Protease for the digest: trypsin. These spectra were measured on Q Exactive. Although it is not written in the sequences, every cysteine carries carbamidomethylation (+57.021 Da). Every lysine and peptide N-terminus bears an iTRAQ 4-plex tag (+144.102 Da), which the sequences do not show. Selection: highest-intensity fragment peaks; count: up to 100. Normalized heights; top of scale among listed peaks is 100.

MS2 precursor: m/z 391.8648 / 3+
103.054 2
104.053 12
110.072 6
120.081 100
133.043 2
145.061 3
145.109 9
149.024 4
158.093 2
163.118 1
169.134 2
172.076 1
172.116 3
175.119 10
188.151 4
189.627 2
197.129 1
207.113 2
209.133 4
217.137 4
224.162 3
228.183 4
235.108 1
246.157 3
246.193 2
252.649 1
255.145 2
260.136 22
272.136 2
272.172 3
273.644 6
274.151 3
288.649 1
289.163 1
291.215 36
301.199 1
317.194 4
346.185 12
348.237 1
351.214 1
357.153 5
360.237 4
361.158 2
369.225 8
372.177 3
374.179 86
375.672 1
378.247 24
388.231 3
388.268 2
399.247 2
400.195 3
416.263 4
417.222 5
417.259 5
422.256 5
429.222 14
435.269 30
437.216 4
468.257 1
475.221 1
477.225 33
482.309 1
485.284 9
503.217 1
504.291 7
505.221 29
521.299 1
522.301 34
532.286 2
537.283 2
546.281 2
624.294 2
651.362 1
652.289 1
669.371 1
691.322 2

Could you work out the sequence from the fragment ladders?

Converting the precursor at m/z 391.8648 (3+) to neutral mass gives 1172.573 Da.

The y-ion series, read from the C-terminus, with a start of 19.018 (water plus a proton):
y1 291.215: +272.197 = K(+144.10)
y2 378.247: +87.032 = S
y3 435.269: +57.022 = G
y4 522.301: +87.032 = S
y5 669.371: +147.070 = F
From the end of the y ladder to the whole peptide (MH+): 504.21 = an unresolved gap

Series: b; read from: N-terminus; start: a proton (1.007):
b1 260.136: +259.129 = D with the terminal +144.10
b2 374.179: +114.043 = N
b3 505.221: +131.042 = M
b4 652.289: +147.068 = F

Calculated mass 1172.574 Da; matched peptide DNMFSGSK.

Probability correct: 0.99
Assigned peaks:
104.053: M immonium
120.081: F immonium
145.061: int. SG
145.109: cleaved tag
189.627: y2 2+
207.113: int. FS-CO
209.133: y3-H2O 2+
235.108: int. FS
252.649: y4-H2O 2+
260.136: b1
291.215: y1
346.185: a2
357.153: b2-NH3
360.237: y2-H2O
374.179: b2
378.247: y2
417.259: y3-H2O
435.269: y3
477.225: a3
504.291: y4-H2O
505.221: b3
522.301: y4
624.294: a4
651.362: y5-H2O
652.289: b4
669.371: y5